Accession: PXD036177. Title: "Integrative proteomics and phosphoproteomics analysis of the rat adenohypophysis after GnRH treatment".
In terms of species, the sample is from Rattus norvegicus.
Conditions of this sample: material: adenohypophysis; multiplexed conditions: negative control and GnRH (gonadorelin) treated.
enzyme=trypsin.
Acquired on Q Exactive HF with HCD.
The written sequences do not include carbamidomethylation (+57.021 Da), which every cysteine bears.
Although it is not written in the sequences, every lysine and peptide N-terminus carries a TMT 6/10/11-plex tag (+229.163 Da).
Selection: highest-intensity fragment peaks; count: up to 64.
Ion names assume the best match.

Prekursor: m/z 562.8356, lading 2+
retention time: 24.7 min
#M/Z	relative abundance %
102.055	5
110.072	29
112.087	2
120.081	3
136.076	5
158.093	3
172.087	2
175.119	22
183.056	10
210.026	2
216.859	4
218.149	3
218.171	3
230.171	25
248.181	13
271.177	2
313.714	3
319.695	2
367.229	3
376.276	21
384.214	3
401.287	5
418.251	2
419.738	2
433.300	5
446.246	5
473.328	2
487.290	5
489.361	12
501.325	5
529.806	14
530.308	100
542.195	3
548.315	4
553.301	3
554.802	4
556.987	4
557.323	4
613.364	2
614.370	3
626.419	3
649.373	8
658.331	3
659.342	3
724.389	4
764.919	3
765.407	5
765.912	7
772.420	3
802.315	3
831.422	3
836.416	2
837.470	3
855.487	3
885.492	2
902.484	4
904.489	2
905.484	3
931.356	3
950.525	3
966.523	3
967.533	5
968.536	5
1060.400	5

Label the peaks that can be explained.
ion	m/z
y1	175.119
y3	401.287
b1	367.229
b4	724.389
b5	837.470
y1-NH3	158.093
y2-NH3	271.177
immonium E	102.055
immonium H	110.072
immonium R-NH3	112.087
cleaved tag	230.171

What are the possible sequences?
HVEELLR
Estimated probability: 85%
Next best: HLEDLIR (5%)

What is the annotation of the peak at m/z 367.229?
m/z 367.229 is labelled b1, which refers to the first residue (H), charge 1+.